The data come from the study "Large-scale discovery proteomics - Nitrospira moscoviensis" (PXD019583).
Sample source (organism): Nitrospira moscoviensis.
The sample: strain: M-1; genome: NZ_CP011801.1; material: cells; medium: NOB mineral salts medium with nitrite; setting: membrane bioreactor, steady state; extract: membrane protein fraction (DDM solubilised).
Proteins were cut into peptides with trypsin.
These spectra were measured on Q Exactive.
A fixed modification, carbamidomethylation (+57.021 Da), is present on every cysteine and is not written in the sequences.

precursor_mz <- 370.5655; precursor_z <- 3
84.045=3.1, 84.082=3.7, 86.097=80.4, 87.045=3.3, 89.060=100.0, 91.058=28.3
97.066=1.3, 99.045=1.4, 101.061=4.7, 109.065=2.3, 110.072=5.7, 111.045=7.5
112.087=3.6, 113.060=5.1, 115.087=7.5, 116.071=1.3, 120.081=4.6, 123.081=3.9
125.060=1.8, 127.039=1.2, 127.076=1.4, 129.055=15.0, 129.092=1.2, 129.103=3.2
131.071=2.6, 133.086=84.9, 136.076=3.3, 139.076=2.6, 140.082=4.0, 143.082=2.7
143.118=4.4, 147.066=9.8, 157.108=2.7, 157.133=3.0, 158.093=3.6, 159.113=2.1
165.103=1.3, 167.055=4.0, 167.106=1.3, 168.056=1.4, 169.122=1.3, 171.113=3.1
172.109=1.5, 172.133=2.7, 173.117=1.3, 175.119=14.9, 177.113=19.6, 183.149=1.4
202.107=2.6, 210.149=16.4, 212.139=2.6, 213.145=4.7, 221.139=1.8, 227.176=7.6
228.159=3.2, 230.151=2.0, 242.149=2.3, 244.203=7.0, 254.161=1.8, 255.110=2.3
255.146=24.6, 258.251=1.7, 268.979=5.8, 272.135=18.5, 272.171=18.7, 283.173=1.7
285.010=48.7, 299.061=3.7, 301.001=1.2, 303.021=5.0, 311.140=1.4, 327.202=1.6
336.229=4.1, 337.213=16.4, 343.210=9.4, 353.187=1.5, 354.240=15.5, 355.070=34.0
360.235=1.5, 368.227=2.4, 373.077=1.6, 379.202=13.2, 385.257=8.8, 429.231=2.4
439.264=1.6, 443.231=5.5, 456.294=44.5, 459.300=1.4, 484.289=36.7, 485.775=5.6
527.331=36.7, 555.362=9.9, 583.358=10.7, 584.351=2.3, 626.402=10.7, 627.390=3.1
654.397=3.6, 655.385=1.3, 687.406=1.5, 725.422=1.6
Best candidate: RDVIVAALPR
Reliability: 99%
Explained intensity: 37%
Bond coverage: 7 of 9
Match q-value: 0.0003
Source protein: Uncharacterized protein (NITMOv2_2413, A0A0K2GD02)
Protein positions: 3-12
Measured neutral mass: 1108.675 Da
Order not fixed by the main ion series: R1-D2, V3-I4
What each peak is:
y1: 175.119
y2: 272.171
y3: 385.257
y4: 456.294
y5: 527.331
y6: 626.402
b2: 272.135
b4: 484.289
b5: 583.358
b6: 654.397
y1-H2O: 157.108
y1-NH3: 158.093
y2-H2O: 254.161
y2-NH3: 255.146
y3-NH3: 368.227
y4-NH3: 439.264
b2-NH3: 255.110
b5-H2O++: 283.173
a3: 343.210
a5: 555.362
internal VAA: 242.149
imm(L/I): 86.097
imm(R-NH3): 112.087